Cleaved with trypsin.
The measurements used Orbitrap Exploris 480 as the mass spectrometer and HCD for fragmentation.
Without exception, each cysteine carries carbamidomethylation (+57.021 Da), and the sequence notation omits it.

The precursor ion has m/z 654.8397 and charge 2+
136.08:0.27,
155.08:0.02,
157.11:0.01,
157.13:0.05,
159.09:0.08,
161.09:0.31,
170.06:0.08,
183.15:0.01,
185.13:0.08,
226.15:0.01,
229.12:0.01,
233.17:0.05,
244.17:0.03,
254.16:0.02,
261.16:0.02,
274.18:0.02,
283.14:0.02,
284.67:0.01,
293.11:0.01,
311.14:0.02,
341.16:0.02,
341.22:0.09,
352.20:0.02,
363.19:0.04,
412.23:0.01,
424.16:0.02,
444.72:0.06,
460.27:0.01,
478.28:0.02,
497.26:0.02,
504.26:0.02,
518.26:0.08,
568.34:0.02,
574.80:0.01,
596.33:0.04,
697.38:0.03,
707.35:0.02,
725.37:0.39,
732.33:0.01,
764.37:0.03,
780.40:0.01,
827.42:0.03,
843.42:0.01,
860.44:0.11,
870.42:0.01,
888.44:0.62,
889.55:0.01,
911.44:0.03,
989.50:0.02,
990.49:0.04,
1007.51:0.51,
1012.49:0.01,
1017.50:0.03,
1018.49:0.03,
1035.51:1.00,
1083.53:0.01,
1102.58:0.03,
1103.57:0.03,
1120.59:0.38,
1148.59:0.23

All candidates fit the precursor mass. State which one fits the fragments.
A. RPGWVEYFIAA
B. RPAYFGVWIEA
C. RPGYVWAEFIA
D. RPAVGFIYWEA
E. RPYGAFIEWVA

The answer is A.

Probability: 0.99
Ion assignments: 161.09 = y2+; 274.18 = y3+; 254.16 = b2+; 497.26 = b4+; 596.33 = b5+; 725.37 = b6+; 363.19 = b6++; 888.44 = b7+; 444.72 = b7++; 1035.51 = b8+; 518.26 = b8++; 1148.59 = b9+; 574.80 = b9++; 870.42 = b7-H2O+; 1017.50 = b8-H2O+; 1018.49 = b8-NH3+; 568.34 = a5+; 697.38 = a6+; 860.44 = a7+; 1007.51 = a8+; 1120.59 = a9+; 155.08 = internal-PG; 157.13 = internal-IA-CO; 185.13 = internal-IA; 229.12 = internal-VE; 233.17 = internal-FI-CO; 261.16 = internal-FI; 283.14 = internal-YF-CO; 293.11 = internal-EY; 311.14 = internal-YF; 341.16 = internal-PGW; 732.33 = internal-PGWVEY; 136.08 = imm Y; 159.09 = imm W